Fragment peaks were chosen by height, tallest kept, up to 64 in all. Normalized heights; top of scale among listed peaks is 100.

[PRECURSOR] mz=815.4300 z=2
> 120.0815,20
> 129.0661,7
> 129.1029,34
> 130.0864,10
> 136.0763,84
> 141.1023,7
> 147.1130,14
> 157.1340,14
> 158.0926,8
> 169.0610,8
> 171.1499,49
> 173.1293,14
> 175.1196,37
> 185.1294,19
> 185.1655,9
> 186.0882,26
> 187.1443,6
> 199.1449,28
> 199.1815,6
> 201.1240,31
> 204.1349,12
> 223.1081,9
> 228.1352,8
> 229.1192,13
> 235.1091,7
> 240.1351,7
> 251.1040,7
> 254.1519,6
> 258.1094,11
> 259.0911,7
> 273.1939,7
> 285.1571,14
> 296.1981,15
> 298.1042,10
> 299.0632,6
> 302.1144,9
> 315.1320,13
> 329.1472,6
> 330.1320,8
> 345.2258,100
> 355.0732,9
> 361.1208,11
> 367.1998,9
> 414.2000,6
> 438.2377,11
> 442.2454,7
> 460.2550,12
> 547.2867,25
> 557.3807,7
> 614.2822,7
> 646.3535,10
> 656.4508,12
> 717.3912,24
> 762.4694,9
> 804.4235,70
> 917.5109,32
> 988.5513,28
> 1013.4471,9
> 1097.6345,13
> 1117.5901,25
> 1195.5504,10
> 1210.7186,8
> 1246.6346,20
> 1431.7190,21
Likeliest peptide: VVGQEEAISAVSN[Deamidated]GIR [0.99]
Elemental formula: C68H116N20O26 | Calculated monoisotopic mass: 1628.8370 Da | Intensity explained: 60% | Cleavages seen: 12 of 15 | Protein's organism: Kuenenia stuttgartiensis | Precursor neutral mass: 1628.845 Da | Stretches of unproven order: G3-Q4, G14-I15
Peaks accounted for: int. AI-CO = 157.1340 | y1-NH3 = 158.0926 | a2 = 171.1499 | int. IS-CO = 173.1293 | y1 = 175.1196 | int. AI = 185.1294 | int. GQ = 186.0882 | b2 = 199.1449 | int. IS = 201.1240 | int. QE = 258.1094 | int. VGQ = 285.1571 | int. GQE = 315.1320 | int. EEA = 330.1320 | y3 = 345.2258 | b4-NH3 = 367.1998 | int. VGQE = 414.2000 | y4-H2O = 442.2454 | y4 = 460.2550 | y5 = 547.2867 | y6 = 646.3535 | y7 = 717.3912 | y8 = 804.4235 | y9 = 917.5109 | y10 = 988.5513 | y11 = 1117.5901 | y12 = 1246.6346 | y14 = 1431.7190

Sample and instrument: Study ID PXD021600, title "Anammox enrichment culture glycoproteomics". Species listed for the study: Candidatus Kuenenia stuttgartensis and Candidatus Brocadia sapporoensis. Recorded for this sample: material: enrichment culture biomass. Digestion: trypsin. MS2 spectra: HCD, acquired on Q Exactive.